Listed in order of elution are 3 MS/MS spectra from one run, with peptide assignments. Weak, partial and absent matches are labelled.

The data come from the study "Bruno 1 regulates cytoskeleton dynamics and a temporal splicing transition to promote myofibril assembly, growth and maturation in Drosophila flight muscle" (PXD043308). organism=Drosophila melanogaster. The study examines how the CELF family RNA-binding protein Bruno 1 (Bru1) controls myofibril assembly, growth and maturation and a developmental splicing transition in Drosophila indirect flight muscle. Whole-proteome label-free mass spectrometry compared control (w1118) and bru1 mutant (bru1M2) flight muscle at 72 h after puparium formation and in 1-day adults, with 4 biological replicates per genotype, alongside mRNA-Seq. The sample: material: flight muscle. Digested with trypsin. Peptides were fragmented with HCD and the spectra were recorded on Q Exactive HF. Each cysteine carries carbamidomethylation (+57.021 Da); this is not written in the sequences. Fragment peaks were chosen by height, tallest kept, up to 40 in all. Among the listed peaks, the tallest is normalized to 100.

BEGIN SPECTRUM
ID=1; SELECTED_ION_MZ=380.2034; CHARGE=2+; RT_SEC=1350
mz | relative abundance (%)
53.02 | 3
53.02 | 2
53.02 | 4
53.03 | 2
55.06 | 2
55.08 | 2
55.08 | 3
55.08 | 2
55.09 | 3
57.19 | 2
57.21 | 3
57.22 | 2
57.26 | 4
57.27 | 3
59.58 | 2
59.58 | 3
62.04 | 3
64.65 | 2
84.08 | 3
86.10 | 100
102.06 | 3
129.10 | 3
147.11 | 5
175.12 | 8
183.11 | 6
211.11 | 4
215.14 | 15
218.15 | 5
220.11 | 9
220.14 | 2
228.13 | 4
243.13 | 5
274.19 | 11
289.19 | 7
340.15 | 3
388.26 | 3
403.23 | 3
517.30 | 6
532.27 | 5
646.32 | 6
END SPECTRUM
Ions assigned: 147.11 [y1+] | 218.15 [y2+] | 403.23 [y4+] | 646.32 [y6+] | 243.13 [b2+] | 129.10 [y1-H2O+] | 340.15 [b3-NH3+] | 215.14 [a2+] | 84.08 [immonium K-NH3] | 86.10 [immonium L/I] | 102.06 [immonium E]
Best match: LENGQAK
Confidence: 0.75

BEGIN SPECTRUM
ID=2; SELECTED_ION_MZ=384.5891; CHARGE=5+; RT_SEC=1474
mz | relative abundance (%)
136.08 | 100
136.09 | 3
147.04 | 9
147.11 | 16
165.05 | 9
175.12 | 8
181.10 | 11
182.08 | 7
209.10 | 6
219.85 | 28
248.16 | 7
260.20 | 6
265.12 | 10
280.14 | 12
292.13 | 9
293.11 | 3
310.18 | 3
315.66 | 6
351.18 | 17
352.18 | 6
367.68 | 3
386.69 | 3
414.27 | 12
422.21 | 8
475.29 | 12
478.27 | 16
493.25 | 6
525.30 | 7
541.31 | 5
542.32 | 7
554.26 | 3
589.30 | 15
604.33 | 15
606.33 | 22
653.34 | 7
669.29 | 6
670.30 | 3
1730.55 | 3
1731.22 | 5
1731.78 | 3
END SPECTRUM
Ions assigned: none made
Best match: not identified

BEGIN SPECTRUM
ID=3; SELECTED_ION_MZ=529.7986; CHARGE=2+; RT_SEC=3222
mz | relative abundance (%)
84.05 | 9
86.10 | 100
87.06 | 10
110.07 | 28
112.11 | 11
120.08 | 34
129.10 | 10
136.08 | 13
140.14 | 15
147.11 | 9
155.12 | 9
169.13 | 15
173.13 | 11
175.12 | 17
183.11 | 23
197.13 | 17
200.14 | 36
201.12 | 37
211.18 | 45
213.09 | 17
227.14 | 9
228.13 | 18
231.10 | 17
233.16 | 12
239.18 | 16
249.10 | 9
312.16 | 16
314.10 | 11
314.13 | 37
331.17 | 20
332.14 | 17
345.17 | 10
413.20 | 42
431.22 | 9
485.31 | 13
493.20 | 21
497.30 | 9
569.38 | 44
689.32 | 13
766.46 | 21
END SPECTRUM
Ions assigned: 147.11 [y1+] | 485.31 [y4+] | 129.10 [y1-H2O+] | 233.16 [a2+] | 314.13 [int PTD] | 84.05 [immonium Q-NH3] | 86.10 [immonium L/I] | 120.08 [immonium F]
Best match: LFPTDPLQK
Confidence: 0.25